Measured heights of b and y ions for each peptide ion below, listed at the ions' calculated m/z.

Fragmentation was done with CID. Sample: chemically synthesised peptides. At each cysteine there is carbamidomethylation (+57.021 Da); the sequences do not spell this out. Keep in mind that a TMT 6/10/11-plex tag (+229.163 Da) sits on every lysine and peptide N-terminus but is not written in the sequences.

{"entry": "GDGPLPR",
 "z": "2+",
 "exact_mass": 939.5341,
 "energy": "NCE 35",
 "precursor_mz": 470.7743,
 "mass_to_charge": [175.119,272.172,287.192,402.219,459.240,482.309,539.330,556.293,654.357,669.377,766.430],
 "h": [30,40,10,880,50,20,1000,10,10,230,20],
 "assignment": ["y1","y2","b1","b2","b3","y4","y5","b4","y6","b5","b6"]}

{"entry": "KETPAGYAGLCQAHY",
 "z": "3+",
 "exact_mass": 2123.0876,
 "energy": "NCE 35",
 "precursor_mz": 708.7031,
 "mass_to_charge": [294.218,319.140,358.739,390.177,409.263,493.308,518.236,521.818,570.251,587.428,603.350,605.769,638.869,654.296,667.379,678.266,716.471,723.922,791.350,803.937,817.518,848.372,867.966,903.485,919.409,972.014,985.608,1042.630,1082.472,1139.494,1205.693,1276.730,1307.584,1408.631,1446.836],
 "h": [10,110,110,30,120,70,30,110,10,40,290,10,360,280,500,110,30,380,50,220,60,90,530,1000,50,10,110,10,20,30,20,20,40,10,20],
 "assignment": ["b1^2","y2","b2^2","y3","b3^2","b5^2","y4","b6^2","y10^2","b1","b7^2","y11^2","b8^2","y12^2","b9^2","y5","b2","b10^2","y6","b11^2","b3","y7","b12^2","b13^2","y8","b14^2","b5","b6","y9","y10","b7","b8","y12","y13","b10"]}

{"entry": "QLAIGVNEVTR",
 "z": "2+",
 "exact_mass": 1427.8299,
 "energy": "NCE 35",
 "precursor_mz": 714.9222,
 "mass_to_charge": [276.167,358.229,359.198,375.235,444.251,471.313,504.278,542.350,618.321,655.434,774.410,811.524,887.495,925.567,958.532,1054.609,1071.616,1153.678,1254.725],
 "h": [20,910,80,260,40,640,40,1000,160,790,860,390,610,120,910,450,980,190,170],
 "assignment": ["y2","b1","y6^2","y3","y8^2","b2","y4","b3","y5","b4","y7","b6","y8","b7","y9","b8","y10","b9","b10"]}

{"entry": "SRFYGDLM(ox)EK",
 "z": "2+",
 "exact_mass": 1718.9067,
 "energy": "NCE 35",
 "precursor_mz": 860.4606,
 "mass_to_charge": [376.276,473.303,505.318,620.372,652.354,672.826,702.363,765.438,783.435,840.457,937.486,955.484,1068.568,1100.550,1215.603,1247.618,1344.646],
 "h": [150,40,40,10,10,20,130,490,80,50,30,1000,30,20,20,30,70],
 "assignment": ["y1","b2","y2","b3","y3","b9^2","y9^2","y4","b4","b5","y6","b6","b7","y7","b8","y8","b9"]}

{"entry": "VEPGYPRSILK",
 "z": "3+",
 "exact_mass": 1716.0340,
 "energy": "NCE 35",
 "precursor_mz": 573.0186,
 "mass_to_charge": [188.642,329.239,376.276,458.281,471.819,489.360,514.790,553.350,555.334,558.306,602.444,612.355,614.848,630.387,671.390,689.476,694.909,775.419,1105.693],
 "h": [13,114,152,557,76,203,139,25,13,63,89,139,25,1000,101,240,215,253,25],
 "assignment": ["y1^2","b1","y1","b2","y6^2","y2","b7^2","y7^2","b3","b8^2","y3","b4","b9^2","y9^2","b10^2","y4","y10^2","b5","y7"]}

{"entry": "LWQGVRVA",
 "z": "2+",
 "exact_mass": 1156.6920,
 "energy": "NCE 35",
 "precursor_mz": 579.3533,
 "mass_to_charge": [189.123,315.190,343.254,345.224,444.293,485.295,501.314,529.334,534.829,629.373,657.392,714.414,813.482,815.452],
 "h": [10,110,190,30,20,1000,120,120,120,120,180,200,160,430],
 "assignment": ["y2","y6^2","b1","y3","y4","b6^2","y5","b2","b7^2","y6","b3","b4","b5","y7"]}

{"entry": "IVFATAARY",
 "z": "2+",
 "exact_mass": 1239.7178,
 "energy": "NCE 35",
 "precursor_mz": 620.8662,
 "mass_to_charge": [343.254,442.323,480.257,530.329,581.304,589.391,652.341,660.428,761.476,799.410,832.513,898.478,903.550],
 "h": [500,367,67,933,100,300,200,233,200,533,200,1000,233],
 "assignment": ["b1","b2","y4","b8^2","y5","b3","y6","b4","b5","y7","b6","y8","b7"]}

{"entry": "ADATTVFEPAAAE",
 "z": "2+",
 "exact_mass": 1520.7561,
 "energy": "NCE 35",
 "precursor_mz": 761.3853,
 "mass_to_charge": [458.225,587.267,588.319,689.367,734.336,788.435,833.404,934.452,935.504,1064.546,1232.636,1303.673],
 "h": [506,190,63,63,266,405,25,25,253,1000,51,51],
 "assignment": ["y5","y6","b4","b5","y7","b6","y8","y9","b7","b8","b10","b11"]}